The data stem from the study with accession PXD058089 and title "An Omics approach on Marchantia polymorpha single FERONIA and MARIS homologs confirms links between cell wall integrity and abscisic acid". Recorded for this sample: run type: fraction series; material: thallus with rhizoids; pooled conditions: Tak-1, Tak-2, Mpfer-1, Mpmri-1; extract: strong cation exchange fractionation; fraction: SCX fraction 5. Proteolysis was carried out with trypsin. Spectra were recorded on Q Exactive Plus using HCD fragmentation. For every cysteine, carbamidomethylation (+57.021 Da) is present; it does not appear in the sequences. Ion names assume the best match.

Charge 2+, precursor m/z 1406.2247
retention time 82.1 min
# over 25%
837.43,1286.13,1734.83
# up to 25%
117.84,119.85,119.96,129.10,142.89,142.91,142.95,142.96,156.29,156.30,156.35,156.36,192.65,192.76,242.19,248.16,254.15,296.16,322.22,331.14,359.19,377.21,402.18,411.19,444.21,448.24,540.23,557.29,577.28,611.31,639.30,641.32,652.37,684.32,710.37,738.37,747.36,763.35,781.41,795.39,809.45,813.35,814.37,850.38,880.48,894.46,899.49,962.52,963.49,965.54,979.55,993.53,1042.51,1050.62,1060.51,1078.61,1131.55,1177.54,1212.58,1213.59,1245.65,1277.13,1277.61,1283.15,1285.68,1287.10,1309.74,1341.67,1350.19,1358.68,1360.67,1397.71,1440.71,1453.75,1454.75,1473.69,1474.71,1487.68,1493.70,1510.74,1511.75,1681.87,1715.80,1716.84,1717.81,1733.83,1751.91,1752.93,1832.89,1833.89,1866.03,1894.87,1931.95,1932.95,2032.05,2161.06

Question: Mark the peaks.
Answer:
- y1-H2O, 129.10
- b2, 242.19
- y2, 248.16
- int PPT, 296.16
- b3-NH3, 322.22
- y3-H2O, 359.19
- y3, 377.21
- int PPTD, 411.19
- y4, 448.24
- int PPTDE, 540.23
- y5, 577.28
- int PPTDEV, 639.30
- int PTDEVV, 641.32
- b6, 652.37
- y7, 763.35
- b7, 781.41
- y8, 850.38
- b8, 880.48
- b9-NH3, 962.52
- b9, 979.55
- y10-H2O, 1042.51
- a10, 1050.62
- y10, 1060.51
- b10, 1078.61
- y11, 1131.55
- y13, 1358.68
- parent-NH3^2, 1397.71
- b13, 1453.75
- b13 M+1, 1454.75
- y14, 1473.69
- y16-H2O, 1715.80
- y16, 1733.83
- y16 M+1, 1734.83
- b16, 1751.91
- y17, 1832.89
- y17 M+1, 1833.89
- y18, 1931.95
- b19-NH3, 2032.05

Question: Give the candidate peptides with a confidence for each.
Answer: {"IKPPTDEVVVPYDNLAPLSGEEAETK": "99%"}

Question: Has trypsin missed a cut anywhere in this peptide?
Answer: Zero.

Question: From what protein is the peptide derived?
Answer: UTP--glucose-1-phosphate uridylyltransferase (AXG93_267s1180, A0A176VMI2), residues 54 to 79.